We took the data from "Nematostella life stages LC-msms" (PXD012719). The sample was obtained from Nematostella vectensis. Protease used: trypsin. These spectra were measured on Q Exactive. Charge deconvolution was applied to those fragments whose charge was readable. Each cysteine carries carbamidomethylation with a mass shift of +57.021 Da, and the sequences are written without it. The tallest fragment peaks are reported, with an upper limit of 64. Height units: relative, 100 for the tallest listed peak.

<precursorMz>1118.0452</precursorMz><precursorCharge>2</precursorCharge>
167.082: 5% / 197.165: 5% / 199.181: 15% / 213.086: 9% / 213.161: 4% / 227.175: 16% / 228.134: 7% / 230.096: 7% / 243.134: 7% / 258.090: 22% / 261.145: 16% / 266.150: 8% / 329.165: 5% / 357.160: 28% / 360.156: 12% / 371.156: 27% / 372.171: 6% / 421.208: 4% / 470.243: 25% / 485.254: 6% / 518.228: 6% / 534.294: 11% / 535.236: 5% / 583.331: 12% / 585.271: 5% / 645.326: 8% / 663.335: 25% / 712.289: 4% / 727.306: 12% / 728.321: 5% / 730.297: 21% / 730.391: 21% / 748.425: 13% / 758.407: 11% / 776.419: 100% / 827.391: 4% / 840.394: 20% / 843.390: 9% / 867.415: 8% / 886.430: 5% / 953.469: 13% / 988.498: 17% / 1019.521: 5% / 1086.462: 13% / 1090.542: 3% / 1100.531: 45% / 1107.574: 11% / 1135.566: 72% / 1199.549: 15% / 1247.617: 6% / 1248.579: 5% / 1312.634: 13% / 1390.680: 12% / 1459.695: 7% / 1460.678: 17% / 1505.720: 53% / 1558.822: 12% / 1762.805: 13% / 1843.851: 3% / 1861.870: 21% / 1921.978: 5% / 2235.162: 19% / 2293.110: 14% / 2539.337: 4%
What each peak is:
m/z 261.145: y2
m/z 1100.531: y10
m/z 421.208: b3
m/z 534.294: b4
m/z 663.335: b5
m/z 776.419: b6
m/z 988.498: b8
m/z 1135.566: b9
m/z 645.326: b11^2+
m/z 1390.680: b12
m/z 1505.720: b13
m/z 1762.805: b15
m/z 1861.870: b16
m/z 243.134: y2-H2O
m/z 827.391: y7-H2O
m/z 758.407: b6-H2O
m/z 1843.851: b16-H2O
m/z 748.425: a6
m/z 1107.574: a9
m/z 199.181: int. LL-CO
m/z 213.086: int. PD
m/z 213.161: int. VL
m/z 227.175: int. LL
m/z 230.096: int. PC-CO
m/z 258.090: int. PC
m/z 357.160: int. PCV
m/z 360.156: int. PDF
m/z 371.156: int. PGTD
m/z 470.243: int. PCVL
m/z 583.331: int. PCVLL
Proposed sequence: KYELELPDFPGTDPCVLLE
Est. probability: 0.99
Theoretical neutral mass: 2234.0817 Da
Mass error: -2.6 ppm
Explained intensity: 66%
Protein: NAD(P)H-hydrate epimerase (v1g228490, A7RPT4)
Protein positions: 210-228
Taxon: Nematostella vectensis
Precursor neutral mass: 2234.076 Da
Order not fixed by the main ion series: K1-E3, P7-D8, P10-G11, P14-C15, L18-E19